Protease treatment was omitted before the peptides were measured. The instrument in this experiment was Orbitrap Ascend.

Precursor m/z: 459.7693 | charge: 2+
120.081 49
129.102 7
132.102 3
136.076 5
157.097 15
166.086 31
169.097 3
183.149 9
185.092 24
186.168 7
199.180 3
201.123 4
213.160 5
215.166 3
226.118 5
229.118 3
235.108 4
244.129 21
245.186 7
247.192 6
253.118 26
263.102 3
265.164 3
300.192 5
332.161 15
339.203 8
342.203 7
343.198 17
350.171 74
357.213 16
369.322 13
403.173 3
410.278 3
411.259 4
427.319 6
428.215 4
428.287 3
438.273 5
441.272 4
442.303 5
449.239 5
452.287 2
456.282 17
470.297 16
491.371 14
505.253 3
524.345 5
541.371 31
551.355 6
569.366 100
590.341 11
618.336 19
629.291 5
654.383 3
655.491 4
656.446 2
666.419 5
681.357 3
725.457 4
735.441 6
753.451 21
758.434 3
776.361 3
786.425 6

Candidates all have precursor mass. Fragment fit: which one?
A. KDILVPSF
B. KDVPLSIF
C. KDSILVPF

KDILVPSF, listed as A. The matched b and y ions number 10 for A, 4 for B and 3 for C.

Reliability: confident, 99%
Annotation: y1 (166.086), y2 (253.118), y3 (350.171), y4 (449.239), b2 (244.129), b3 (357.213), b4 (470.297), b5 (569.366), b6 (666.419), b7 (753.451), y2-H2O (235.108), y3-H2O (332.161), b2-H2O (226.118), b3-H2O (339.203), b4-H2O (452.287), b5-H2O (551.355), b7-H2O (735.441), a4 (442.303), a5 (541.371), a7 (725.457), int PS-CO (157.097), int PS (185.092), int DI-CO (201.123), int LV (213.160), int DI (229.118), int DIL (342.203), int DILV (441.272), Imm-F (120.081)